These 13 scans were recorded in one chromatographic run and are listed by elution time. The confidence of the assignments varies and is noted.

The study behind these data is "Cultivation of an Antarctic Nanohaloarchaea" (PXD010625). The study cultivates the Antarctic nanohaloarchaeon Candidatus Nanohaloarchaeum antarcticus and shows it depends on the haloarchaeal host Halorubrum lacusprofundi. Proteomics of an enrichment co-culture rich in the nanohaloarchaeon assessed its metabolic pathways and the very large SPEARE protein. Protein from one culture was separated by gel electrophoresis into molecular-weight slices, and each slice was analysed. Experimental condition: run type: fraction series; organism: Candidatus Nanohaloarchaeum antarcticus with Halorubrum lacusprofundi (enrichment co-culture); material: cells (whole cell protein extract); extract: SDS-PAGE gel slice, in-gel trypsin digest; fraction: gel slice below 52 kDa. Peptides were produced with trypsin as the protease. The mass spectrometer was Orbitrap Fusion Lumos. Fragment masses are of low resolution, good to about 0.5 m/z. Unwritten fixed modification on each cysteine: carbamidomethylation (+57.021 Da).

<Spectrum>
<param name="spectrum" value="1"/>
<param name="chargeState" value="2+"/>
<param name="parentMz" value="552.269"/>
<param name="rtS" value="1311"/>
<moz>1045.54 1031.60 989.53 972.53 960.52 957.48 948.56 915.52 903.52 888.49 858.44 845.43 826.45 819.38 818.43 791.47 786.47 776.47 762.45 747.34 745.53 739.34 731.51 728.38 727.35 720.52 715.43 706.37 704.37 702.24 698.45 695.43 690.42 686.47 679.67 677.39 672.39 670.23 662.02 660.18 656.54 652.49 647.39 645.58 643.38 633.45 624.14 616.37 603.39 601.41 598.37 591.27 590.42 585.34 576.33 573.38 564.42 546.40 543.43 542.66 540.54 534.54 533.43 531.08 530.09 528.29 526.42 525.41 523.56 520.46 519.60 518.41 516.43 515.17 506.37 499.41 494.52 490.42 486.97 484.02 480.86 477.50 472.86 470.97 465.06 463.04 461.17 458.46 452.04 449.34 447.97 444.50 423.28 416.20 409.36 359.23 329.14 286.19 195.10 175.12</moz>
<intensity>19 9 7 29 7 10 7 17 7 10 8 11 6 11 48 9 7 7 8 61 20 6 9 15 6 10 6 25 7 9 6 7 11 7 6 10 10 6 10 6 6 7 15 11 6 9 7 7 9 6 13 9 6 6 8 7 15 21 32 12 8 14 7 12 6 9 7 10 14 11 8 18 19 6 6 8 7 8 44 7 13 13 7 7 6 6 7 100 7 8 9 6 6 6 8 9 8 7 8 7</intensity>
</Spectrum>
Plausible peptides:
1. MGPAGSGHYVK (confidence 0.99)
Ion assignments:
409.36 y3
546.40 y4
603.39 y5
690.42 y6
747.34 y7
818.43 y8
915.52 y9
458.46 y9^2
972.53 y10
486.97 y10^2
286.19 b3
695.43 b8
858.44 b9
957.48 b10
528.29 y4-H2O
585.34 y5-H2O
672.39 y6-H2O
677.39 b8-H2O
329.14 a4
543.43 precursor-H2O^2
819.38 y8 M+1

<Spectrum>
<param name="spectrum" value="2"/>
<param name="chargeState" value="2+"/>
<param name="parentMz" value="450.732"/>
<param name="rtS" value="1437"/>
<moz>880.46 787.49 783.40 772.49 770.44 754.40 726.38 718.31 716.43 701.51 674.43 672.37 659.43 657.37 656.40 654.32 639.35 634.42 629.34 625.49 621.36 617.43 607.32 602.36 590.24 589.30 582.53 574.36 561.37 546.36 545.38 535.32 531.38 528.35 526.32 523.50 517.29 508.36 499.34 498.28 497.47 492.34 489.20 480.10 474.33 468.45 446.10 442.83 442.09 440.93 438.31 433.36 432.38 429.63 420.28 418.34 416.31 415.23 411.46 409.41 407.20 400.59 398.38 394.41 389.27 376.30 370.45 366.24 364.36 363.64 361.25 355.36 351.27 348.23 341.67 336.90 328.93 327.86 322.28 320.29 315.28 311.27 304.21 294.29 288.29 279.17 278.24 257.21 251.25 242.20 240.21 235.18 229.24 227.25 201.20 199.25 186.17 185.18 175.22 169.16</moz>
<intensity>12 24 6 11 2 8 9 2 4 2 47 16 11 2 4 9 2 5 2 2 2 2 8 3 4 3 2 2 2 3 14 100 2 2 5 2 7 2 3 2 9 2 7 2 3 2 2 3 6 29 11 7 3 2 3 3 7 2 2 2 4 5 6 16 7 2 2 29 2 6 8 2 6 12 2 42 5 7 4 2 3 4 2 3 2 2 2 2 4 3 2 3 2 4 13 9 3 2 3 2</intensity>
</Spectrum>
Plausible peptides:
1. DLHPSGFK (confidence 0.90)
Ion assignments:
294.29 y2
351.27 y3
438.31 y4
535.32 y5
672.37 y6
336.90 y6^2
366.24 b3
607.32 b6
754.40 b7
420.28 y4-H2O
517.29 y5-H2O
654.32 y6-H2O
348.23 b3-H2O
589.30 b6-H2O
201.20 a2
726.38 a7

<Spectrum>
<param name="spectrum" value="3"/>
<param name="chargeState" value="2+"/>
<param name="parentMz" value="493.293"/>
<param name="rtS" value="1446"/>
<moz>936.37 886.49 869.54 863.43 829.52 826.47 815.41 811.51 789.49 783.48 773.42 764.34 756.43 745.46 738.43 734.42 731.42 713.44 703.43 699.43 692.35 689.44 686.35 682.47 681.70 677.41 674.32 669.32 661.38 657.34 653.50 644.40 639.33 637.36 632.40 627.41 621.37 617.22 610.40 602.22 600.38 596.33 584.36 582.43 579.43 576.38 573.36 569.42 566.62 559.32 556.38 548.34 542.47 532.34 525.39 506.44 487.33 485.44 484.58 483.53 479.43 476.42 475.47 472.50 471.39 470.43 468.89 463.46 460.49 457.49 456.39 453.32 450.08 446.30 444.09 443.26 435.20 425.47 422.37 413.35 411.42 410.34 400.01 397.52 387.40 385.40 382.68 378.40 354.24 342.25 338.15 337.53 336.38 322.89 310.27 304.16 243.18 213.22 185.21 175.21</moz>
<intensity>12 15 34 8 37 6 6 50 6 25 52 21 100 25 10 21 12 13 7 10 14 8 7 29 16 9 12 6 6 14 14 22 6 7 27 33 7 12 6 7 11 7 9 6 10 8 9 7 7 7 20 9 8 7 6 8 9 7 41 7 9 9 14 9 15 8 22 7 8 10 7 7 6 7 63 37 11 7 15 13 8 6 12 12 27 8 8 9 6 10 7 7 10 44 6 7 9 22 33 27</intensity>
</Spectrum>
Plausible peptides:
1. VLEAIRER (confidence 0.95)
Ion assignments:
175.21 y1
304.16 y2
573.36 y4
644.40 y5
322.89 y5^2
773.42 y6
387.40 y6^2
886.49 y7
444.09 y7^2
213.22 b2
342.25 b3
413.35 b4
682.47 b6
811.51 b7
556.38 y4-NH3
627.41 y5-NH3
756.43 y6-NH3
869.54 y7-NH3
185.21 a2
484.58 precursor-H2O^2

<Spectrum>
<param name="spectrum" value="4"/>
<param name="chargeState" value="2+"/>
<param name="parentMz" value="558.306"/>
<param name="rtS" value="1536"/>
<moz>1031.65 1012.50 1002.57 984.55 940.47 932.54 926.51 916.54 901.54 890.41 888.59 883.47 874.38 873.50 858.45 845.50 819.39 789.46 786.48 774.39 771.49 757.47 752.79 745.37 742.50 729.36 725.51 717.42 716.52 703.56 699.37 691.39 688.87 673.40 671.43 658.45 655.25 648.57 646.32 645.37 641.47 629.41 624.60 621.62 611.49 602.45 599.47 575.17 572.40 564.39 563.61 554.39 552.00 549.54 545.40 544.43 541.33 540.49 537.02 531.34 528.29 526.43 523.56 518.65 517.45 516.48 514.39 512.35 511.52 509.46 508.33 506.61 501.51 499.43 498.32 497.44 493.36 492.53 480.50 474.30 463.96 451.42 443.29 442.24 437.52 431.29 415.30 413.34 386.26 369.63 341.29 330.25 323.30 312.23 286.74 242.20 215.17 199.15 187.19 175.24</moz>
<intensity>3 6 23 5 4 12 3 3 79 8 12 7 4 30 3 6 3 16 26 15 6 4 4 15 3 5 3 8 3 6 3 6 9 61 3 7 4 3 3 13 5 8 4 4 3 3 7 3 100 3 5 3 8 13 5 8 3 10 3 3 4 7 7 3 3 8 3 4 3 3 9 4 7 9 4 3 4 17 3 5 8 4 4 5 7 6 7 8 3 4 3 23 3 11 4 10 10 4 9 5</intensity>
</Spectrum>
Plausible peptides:
1. LTDLTPTQAR (confidence 0.95)
Ion assignments:
175.24 y1
572.40 y5
673.40 y6
786.48 y7
901.54 y8
1002.57 y9
215.17 b2
330.25 b3
544.43 b5
641.47 b6
742.50 b7
554.39 y5-H2O
883.47 y8-H2O
984.55 y9-H2O
312.23 b3-H2O
187.19 a2
415.30 a4
549.54 precursor-H2O^2

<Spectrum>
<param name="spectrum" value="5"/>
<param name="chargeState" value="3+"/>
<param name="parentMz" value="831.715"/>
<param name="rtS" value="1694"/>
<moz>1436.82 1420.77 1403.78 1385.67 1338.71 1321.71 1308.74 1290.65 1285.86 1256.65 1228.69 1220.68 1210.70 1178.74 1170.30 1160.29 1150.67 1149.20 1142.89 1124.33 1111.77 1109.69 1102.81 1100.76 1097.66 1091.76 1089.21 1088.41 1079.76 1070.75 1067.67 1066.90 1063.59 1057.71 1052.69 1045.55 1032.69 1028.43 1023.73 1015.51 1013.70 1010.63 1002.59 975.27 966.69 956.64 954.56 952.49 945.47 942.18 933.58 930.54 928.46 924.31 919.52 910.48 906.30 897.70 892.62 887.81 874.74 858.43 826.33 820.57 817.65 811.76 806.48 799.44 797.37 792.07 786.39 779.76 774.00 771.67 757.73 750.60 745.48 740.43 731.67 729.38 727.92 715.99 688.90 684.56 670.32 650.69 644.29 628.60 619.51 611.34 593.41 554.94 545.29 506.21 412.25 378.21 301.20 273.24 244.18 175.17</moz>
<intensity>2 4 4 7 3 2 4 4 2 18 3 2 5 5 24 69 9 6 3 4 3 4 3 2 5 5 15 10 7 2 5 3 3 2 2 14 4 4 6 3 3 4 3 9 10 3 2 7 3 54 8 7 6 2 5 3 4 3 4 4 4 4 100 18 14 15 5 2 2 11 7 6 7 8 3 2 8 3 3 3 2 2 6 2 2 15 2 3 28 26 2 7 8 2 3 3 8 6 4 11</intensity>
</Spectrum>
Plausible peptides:
1. HYEDLAERIEEREPDGTYDR (confidence 0.99)
Ion assignments:
175.17 y1
611.34 y5
952.49 y8
619.51 y10^2
740.43 y12^2
975.27 y16^2
650.69 y16^3
1032.69 y17^2
1178.74 y19^2
301.20 b2
545.29 b4
729.38 b6
858.43 b7
1256.65 b10
1385.67 b11
771.67 b12^2
942.18 b15^2
1160.29 b19^2
1088.41 y18-H2O^2 or y18-NH3^2

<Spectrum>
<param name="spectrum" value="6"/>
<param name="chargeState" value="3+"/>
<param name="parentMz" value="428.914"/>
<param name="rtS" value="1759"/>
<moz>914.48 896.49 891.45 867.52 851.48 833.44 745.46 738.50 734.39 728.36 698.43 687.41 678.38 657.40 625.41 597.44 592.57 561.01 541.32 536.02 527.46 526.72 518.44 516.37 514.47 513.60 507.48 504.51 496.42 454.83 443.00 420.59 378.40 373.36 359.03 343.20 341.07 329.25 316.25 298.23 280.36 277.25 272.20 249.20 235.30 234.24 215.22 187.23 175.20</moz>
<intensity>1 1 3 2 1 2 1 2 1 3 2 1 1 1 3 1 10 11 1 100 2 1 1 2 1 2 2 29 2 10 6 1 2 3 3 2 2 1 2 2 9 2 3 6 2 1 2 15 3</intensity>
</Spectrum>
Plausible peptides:
1. TIGEELLRPTR (confidence 0.98)
Ion assignments:
175.20 y1
373.36 y3
378.40 y6^2
443.00 y7^2
507.48 y8^2
536.02 y9^2
592.57 y10^2
272.20 b3
867.52 y7-NH3
187.23 a2 or y3^2

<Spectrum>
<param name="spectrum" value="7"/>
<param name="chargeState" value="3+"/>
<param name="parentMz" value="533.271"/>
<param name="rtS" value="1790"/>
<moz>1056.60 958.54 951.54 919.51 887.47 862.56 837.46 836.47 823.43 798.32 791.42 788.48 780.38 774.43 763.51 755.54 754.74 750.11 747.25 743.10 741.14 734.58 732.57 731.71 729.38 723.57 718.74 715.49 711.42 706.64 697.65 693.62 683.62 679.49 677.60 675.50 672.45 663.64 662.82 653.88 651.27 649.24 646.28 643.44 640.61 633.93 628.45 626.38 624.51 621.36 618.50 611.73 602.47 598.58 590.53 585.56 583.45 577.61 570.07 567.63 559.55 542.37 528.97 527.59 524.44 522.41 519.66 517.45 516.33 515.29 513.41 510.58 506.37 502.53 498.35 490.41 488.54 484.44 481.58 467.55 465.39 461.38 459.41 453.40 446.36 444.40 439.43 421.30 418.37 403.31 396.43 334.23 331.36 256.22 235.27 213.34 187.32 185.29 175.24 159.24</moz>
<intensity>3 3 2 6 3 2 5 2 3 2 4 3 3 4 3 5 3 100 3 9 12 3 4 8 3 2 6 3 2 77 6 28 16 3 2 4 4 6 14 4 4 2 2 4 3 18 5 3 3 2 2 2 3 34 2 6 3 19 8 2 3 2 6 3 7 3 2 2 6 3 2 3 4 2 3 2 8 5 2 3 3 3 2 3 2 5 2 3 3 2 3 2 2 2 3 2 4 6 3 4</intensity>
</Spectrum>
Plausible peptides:
1. VSSEGYALMTDRIR (confidence 0.99)
Ion assignments:
175.24 y1
791.42 y6
488.54 y8^2
598.58 y10^2
662.82 y11^2
706.64 y12^2
750.11 y13^2
403.31 b4
577.61 b11^2
741.14 y13-H2O^2

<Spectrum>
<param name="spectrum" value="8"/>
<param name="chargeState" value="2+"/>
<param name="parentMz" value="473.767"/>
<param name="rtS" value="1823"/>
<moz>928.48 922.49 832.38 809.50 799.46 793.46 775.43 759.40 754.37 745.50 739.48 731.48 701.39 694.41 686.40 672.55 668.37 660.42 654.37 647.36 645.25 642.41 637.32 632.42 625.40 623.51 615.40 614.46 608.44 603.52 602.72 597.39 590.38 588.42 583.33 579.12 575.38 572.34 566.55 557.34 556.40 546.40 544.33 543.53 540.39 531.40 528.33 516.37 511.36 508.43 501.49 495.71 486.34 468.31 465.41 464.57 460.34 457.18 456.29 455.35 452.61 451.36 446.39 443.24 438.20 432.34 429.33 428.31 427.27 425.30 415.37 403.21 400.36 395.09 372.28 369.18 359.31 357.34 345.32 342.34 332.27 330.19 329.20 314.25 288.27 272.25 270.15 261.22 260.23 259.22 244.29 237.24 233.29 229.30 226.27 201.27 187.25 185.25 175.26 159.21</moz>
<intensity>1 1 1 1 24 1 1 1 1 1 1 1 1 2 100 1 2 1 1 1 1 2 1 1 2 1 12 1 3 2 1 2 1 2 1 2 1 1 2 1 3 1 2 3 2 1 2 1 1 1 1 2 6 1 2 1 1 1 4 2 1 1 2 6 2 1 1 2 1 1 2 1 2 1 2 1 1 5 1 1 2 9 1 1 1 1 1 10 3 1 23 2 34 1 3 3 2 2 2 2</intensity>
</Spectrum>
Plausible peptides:
1. FLAEELPK (confidence 0.95)
Ion assignments:
244.29 y2
357.34 y3
486.34 y4
615.40 y5
686.40 y6
799.46 y7
400.36 y7^2
261.22 b2
226.27 y2-H2O
597.39 y5-H2O
668.37 y6-H2O
443.24 b4-H2O
233.29 a2

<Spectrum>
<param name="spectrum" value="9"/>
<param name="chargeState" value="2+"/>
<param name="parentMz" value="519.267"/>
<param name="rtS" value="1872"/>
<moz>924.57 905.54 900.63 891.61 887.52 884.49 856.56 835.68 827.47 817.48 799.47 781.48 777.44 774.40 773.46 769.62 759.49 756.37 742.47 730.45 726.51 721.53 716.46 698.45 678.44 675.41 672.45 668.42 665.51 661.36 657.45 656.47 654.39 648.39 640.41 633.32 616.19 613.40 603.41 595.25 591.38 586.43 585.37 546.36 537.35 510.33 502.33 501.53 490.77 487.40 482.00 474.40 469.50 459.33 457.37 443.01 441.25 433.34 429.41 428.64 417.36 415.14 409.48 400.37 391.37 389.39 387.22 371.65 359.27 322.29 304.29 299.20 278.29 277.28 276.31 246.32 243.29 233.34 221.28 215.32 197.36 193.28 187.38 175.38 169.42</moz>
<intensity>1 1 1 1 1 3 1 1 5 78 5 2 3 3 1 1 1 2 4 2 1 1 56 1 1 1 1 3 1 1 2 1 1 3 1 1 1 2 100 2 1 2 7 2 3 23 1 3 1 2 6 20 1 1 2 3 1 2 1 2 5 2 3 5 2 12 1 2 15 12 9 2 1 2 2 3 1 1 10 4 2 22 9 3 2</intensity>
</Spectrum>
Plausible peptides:
1. GYTIEDLAR (confidence 0.99)
Ion assignments:
246.32 y2
359.27 y3
474.40 y4
603.41 y5
716.46 y6
817.48 y7
409.48 y7^2
221.28 b2
322.29 b3
585.37 y5-H2O
799.47 y7-H2O
304.29 b3-H2O
417.36 b4-H2O
774.40 b7-H2O
193.28 a2
510.33 precursor-H2O^2

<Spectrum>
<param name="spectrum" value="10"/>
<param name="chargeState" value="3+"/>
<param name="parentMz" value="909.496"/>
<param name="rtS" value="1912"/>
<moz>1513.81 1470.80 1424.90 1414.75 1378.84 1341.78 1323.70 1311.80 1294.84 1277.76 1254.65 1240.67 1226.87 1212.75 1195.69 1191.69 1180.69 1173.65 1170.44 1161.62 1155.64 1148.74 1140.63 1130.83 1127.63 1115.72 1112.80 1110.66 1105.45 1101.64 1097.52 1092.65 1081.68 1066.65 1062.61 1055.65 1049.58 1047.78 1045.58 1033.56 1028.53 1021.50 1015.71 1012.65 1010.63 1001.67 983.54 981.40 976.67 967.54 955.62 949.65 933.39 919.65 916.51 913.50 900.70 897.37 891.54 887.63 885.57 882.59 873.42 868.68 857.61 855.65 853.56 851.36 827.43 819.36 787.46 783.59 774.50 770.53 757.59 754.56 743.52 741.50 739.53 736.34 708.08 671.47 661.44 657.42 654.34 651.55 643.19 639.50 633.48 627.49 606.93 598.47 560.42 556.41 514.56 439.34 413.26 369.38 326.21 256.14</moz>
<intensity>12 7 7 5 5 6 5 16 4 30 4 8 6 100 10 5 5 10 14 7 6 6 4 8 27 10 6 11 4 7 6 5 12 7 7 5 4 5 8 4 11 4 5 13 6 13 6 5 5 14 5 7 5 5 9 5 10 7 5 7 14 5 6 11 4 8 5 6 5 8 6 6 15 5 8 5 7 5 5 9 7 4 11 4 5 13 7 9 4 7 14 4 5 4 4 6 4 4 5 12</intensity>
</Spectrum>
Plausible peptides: none found

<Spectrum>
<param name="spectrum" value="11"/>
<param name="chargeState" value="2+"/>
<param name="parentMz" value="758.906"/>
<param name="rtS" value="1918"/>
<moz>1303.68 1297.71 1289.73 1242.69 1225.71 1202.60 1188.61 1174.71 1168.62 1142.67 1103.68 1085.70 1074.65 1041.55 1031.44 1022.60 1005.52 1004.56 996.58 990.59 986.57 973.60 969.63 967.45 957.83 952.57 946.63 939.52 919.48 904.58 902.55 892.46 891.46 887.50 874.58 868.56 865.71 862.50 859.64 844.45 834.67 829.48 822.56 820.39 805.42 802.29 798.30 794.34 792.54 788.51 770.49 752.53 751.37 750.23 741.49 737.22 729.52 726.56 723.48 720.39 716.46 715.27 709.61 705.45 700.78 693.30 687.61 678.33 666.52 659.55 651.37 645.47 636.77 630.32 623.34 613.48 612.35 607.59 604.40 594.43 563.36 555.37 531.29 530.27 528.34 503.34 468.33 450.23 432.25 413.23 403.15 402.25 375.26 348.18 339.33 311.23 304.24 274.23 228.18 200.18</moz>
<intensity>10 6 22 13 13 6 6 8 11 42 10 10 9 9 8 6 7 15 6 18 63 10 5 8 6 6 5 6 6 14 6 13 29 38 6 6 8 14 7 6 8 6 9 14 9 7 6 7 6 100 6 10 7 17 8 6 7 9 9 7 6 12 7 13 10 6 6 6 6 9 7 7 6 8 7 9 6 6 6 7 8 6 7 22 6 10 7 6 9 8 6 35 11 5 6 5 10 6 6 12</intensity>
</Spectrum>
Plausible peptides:
1. NIM[Oxidation]GVVVPQIESSK (confidence 0.90)
Ion assignments:
450.23 y4
563.36 y5
788.51 y7
887.50 y8
986.57 y9
1085.70 y10
1142.67 y11
1289.73 y12
645.47 y12^2
228.18 b2
375.26 b3
432.25 b4
531.29 b5
630.32 b6
729.52 b7
304.24 y3-NH3
770.49 y7-H2O
969.63 y9-NH3
612.35 b6-H2O
613.48 b6-NH3
200.18 a2
503.34 a5
750.23 precursor-H2O^2

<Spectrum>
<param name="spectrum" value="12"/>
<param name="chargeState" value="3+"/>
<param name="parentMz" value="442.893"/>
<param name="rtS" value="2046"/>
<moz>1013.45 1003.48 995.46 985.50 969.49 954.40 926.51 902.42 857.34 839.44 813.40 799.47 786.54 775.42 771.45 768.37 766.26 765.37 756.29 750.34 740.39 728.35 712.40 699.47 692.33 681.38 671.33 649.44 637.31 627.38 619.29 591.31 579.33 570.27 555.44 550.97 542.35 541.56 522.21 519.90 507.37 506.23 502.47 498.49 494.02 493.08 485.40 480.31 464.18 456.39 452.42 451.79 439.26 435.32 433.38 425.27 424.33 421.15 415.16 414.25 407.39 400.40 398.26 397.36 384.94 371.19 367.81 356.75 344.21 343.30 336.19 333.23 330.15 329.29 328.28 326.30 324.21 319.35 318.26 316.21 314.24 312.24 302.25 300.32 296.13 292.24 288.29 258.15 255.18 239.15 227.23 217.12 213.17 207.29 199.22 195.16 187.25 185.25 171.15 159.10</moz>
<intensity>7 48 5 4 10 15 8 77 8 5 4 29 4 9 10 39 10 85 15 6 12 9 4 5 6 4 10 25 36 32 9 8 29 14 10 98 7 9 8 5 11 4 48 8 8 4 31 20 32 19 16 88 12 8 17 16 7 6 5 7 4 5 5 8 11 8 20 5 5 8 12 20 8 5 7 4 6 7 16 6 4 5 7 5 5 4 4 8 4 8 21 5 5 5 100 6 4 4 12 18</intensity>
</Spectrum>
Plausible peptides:
1. LIPTHWDMWK (confidence 0.95)
Ion assignments:
333.23 y2
464.18 y3
579.33 y4
765.37 y5
902.42 y6
451.79 y6^2
1003.48 y7
502.47 y7^2
550.97 y8^2
367.81 y8^3
227.23 b2
324.21 b3
425.27 b4
316.21 y2-NH3
985.50 y7-H2O
199.22 a2
397.36 a4
159.10 Imm-W
766.26 y5 M+1

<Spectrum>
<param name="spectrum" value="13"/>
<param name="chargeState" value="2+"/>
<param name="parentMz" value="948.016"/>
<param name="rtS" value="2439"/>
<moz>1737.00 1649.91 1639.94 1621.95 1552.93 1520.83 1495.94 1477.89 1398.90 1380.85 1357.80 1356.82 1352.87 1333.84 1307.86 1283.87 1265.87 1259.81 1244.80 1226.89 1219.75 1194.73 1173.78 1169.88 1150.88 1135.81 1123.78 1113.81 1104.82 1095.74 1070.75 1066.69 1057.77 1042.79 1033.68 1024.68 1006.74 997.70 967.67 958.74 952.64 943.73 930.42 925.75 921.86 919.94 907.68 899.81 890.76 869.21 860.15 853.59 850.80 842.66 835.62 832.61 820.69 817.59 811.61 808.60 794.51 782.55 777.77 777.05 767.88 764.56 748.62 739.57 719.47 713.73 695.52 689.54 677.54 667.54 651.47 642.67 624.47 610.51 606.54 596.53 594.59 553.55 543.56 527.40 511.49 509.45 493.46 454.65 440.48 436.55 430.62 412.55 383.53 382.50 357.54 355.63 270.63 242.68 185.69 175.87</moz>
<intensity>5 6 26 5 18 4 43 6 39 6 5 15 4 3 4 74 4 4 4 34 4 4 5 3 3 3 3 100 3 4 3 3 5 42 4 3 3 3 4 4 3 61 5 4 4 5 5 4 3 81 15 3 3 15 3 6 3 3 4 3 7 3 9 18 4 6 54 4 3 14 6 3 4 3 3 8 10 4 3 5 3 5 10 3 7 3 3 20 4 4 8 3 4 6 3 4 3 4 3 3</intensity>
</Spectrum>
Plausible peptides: no confident match